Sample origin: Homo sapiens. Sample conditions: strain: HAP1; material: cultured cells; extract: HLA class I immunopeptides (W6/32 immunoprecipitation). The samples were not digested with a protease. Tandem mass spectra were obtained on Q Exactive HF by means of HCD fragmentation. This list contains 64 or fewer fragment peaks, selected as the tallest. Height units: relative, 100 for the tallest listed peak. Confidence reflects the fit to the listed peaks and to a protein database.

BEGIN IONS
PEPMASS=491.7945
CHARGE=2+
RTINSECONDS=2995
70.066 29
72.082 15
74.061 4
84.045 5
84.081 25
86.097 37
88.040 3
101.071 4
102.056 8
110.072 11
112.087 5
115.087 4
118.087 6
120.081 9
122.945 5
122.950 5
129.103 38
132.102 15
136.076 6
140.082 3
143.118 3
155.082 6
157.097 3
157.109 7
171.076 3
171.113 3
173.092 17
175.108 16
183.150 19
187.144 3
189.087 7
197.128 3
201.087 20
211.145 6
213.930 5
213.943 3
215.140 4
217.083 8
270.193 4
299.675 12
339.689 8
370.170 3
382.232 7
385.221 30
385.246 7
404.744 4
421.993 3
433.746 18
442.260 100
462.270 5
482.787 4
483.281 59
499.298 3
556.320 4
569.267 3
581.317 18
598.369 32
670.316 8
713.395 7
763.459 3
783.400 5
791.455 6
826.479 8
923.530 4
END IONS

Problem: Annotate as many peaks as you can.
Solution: 118.087 is y1 +V | 175.108 is y2 +G | 385.246 is y4 +PI | 598.369 is y6 +GR | 713.395 is y7 +D | 826.479 is y8 +L | 270.193 is b2 +RL | 385.221 is b3 +D | 299.675 is b5²⁺ +GR | 404.744 is b7²⁺ +PI | 157.097 is y2-H2O | 581.317 is b5-NH3 | 339.689 is b6-NH3²⁺ | 791.455 is b7-NH3 | 482.787 is parent-H2O²⁺ | 483.281 is parent-NH3²⁺ | 143.118 is int(IG-CO) | 171.113 is int(IG) | 183.150 is int(PI-CO) | 211.145 is int(PI) | 70.066 is immonium P | 72.082 is immonium V | 86.097 is immonium L/I | 88.040 is immonium D | 112.087 is immonium R-NH3

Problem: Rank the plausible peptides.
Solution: RLDGRPIGV [almost certain, 99%]

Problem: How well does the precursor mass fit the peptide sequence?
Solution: Error in ppm: +2.5 (calculated m/z 491.7933).

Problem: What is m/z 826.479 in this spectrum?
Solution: Assignment for m/z 826.479: y8, i.e. the last 8 residues (LDGRPIGV), charge 1+.

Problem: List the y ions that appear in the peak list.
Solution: y1, y2, y4, y6, y7 and y8.

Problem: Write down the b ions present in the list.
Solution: b2, b3, b5 and b7.